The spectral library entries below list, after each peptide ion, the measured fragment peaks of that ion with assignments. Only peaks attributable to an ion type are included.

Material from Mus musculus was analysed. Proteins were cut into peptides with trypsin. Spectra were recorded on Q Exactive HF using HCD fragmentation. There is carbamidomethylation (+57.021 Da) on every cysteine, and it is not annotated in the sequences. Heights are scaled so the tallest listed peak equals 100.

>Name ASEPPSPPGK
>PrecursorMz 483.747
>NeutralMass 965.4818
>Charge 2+
127.086: 11 PG-CO internal
129.102: 17 y1-H2O
130.086: 7 y1-NH3
131.081: 16 a2
141.065: 31 b2-H2O
147.112: 11 y1
155.081: 18 PG internal
157.097: 14 PS-CO internal
159.076: 18 b2
167.081: 6 PS-H2O internal
185.091: 14 PS internal
189.086: 6 SE-CO internal
195.112: 3 PP internal
199.070: 16 SE-H2O internal
204.133: 6 y2
209.091: 12 EP-H2O internal
217.081: 4 SE internal
227.101: 9 EP internal
270.107: 22 b3-H2O
282.143: 5 PPS internal
291.664: 21 y6^2+
301.185: 13 y3
340.191: 76 y7^2+
380.227: 6 y4-H2O
398.238: 77 y4
533.271: 5 PPSPPG internal
564.311: 4 y6-H2O
582.322: 41 y6
661.365: 5 y7-H2O
679.375: 100 y7
790.406: 5 y8-H2O
Probability correct: 0.99

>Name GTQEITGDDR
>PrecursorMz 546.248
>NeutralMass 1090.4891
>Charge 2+
131.081: 20 a2
141.065: 33 b2-H2O
158.092: 10 y1-NH3
159.076: 15 b2
175.118: 35 y1
212.102: 8 TQ-H2O internal
215.138: 4 IT internal
230.112: 10 TQ internal
240.096: 7 QE-H2O internal
258.107: 20 QE internal
269.123: 24 b3-H2O
273.117: 4 y2-NH3
287.133: 9 b3
290.144: 61 y2
359.154: 3 TQE internal
371.191: 3 QEI internal
388.180: 2 a4
398.166: 8 b4-H2O
399.146: 4 b4-NH3
405.171: 5 y3
416.175: 17 b4
445.166: 3 y4-NH3
458.210: 22 y8-H2O^2+
462.192: 33 y4
563.240: 100 y5
676.323: 63 y6
787.355: 9 y7-H2O
805.365: 55 y7
915.413: 3 y8-H2O
916.397: 15 y8-NH3
933.421: 12 y8
Probability correct: 0.99